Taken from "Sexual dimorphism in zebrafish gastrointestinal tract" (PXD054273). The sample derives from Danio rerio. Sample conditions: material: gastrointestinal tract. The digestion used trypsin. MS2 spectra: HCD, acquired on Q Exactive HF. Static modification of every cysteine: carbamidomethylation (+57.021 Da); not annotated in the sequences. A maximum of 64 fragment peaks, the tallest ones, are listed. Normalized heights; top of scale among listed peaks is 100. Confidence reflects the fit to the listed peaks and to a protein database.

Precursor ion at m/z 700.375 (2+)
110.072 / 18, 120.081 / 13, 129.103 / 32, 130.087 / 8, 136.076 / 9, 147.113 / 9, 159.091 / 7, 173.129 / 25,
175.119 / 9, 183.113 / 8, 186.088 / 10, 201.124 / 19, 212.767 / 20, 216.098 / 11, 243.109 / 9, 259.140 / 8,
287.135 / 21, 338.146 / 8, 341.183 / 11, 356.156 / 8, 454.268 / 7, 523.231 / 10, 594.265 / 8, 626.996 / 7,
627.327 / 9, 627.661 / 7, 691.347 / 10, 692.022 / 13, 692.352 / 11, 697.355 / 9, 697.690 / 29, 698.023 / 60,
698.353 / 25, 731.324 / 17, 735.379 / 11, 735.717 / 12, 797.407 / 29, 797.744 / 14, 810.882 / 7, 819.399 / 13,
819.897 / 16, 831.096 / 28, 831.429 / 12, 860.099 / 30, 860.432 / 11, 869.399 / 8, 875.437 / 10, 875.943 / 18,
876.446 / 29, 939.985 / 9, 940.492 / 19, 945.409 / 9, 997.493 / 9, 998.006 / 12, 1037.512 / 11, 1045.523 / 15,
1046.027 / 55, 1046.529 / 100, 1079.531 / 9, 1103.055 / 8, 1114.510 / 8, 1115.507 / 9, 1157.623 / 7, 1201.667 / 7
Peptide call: NQMEGLITGLPAR
Conf.: low, 40%
Not ruled out: QNRGELIEELAK (very low, 5%); something unlisted (low, 55%)
More than one sequence is compatible with the scan.
Marked peaks (first sequence):
175.119: y1+
243.109: b2+
1157.623: y11+